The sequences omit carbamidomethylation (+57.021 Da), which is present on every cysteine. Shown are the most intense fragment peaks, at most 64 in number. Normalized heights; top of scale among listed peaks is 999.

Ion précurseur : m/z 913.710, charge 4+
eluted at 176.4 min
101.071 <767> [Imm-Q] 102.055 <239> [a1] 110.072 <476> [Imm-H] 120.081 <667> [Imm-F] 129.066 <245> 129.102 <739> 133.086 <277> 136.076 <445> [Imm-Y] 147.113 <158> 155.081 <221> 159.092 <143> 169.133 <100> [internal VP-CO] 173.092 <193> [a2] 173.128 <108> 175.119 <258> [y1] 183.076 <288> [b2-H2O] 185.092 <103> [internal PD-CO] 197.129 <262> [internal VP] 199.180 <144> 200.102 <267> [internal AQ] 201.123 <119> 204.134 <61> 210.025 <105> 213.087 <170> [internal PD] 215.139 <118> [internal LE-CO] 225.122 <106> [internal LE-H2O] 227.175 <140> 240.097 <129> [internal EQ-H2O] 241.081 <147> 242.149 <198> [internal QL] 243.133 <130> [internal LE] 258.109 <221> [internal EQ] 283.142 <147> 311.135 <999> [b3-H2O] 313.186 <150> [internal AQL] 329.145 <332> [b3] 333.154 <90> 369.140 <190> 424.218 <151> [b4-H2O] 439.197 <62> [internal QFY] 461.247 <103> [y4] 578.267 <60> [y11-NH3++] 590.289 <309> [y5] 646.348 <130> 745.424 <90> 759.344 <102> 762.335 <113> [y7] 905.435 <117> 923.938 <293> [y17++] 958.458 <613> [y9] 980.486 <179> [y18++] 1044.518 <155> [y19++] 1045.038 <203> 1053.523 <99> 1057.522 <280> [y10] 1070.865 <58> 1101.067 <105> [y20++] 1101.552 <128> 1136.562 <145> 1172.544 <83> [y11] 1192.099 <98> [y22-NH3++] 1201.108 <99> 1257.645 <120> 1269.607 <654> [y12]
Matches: {"EAQLEEQFYLQALKLPNQTHPDVPVGDESQAR at M+1": "50%", "EAQLEEQFYLQ(deam)ALKLPNQTHPDVPVGDESQAR": "40%"}
Protein: Serine--tRNA ligase, mitochondrial (SARS2, Q9NP81)
Neutral mass: 3650.811 Da (M+1 peak)

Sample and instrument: The sample under study is from Homo sapiens. The digest was prepared with trypsin. Spectra were acquired by HCD fragmentation.